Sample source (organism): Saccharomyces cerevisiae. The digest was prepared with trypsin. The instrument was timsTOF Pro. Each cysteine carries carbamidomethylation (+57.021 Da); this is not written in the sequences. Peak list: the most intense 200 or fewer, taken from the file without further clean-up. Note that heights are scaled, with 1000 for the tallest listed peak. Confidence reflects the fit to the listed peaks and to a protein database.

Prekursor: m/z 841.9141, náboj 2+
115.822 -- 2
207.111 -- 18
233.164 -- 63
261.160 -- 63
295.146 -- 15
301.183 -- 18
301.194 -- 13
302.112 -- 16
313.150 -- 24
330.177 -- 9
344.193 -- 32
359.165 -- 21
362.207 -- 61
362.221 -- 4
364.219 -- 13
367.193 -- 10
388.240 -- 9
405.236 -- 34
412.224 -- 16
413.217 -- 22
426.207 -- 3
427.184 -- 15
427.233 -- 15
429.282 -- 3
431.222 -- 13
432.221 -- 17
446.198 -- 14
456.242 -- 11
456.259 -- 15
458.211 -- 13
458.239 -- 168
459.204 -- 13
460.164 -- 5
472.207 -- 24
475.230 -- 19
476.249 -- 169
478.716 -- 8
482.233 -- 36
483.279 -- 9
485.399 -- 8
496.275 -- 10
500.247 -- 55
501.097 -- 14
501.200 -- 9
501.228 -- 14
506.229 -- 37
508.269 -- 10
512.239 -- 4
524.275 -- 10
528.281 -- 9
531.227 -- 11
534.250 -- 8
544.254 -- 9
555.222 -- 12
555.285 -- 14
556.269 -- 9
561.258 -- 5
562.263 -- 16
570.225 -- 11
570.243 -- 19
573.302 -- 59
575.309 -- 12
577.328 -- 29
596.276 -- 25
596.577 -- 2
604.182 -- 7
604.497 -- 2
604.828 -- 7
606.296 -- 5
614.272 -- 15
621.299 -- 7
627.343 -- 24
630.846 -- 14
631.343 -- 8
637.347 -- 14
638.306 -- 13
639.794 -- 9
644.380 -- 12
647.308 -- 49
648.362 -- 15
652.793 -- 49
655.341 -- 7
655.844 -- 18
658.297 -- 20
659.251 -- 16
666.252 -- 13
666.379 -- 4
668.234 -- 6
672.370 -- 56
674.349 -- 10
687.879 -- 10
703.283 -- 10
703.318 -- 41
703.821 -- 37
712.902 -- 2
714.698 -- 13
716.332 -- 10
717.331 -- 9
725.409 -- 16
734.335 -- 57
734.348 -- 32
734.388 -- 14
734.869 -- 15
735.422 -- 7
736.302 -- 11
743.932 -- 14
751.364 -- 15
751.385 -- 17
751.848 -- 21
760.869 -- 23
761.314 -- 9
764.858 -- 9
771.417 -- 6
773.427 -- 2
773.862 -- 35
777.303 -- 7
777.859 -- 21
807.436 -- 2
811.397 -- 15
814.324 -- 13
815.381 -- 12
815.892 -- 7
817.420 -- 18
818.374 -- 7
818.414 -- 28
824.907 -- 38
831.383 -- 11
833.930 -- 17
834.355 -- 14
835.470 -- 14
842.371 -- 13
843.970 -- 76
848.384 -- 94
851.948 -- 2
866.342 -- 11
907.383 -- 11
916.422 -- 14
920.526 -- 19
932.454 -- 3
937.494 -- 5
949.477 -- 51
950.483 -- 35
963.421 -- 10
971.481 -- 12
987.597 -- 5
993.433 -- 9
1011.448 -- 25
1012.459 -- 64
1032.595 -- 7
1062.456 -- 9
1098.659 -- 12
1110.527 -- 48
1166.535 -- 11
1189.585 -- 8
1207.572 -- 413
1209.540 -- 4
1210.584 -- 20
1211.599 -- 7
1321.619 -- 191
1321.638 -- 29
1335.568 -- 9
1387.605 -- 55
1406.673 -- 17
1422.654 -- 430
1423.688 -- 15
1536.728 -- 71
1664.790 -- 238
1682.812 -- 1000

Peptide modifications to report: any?
None to report.

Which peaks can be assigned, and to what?
1682.812 = precursor, 1422.654 = y12, 1207.572 = y10, 1321.619 = y11, 476.249 = b4, 458.239 = b4-H2O, 848.384 = y7, 1536.728 = b13, 233.164 = a2, 261.160 = b2, 362.207 = b3, 573.302 = b5, 672.370 = b6, 500.247 = y4, 949.477 = b8, 652.793 = y11-NH3++, 647.308 = y5, 1110.527 = y9, 703.318 = y12-NH3++, 703.821 = y12-NH3++ isotope, 506.229 = y8++, 482.233 = y4-H2O, 950.483 = b8 isotope, 344.193 = b3-H2O, 734.348 = y6, 818.414 = b7-NH3, 1011.448 = y8, 313.150 = internal-TNP, 817.420 = b7-H2O, 555.285 = b5-H2O, 644.380 = a6, 1166.535 = b10-NH3, 716.332 = y6-H2O, 556.269 = b5-NH3, 993.433 = y8-H2O, 655.341 = b6-NH3, 932.454 = b8-NH3

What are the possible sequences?
FITNPVYNSFHSEK, probability 99%

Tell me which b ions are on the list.
b2, b3, b4, b5, b6, b8 and b13.

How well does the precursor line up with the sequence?
Calc. m/z 841.9123, error +2.2 ppm.

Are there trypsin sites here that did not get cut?
The peptide contains none.

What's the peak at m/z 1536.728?
m/z 1536.728 is b13: the first 13 residues (FITNPVYNSFHSE), charge 1+.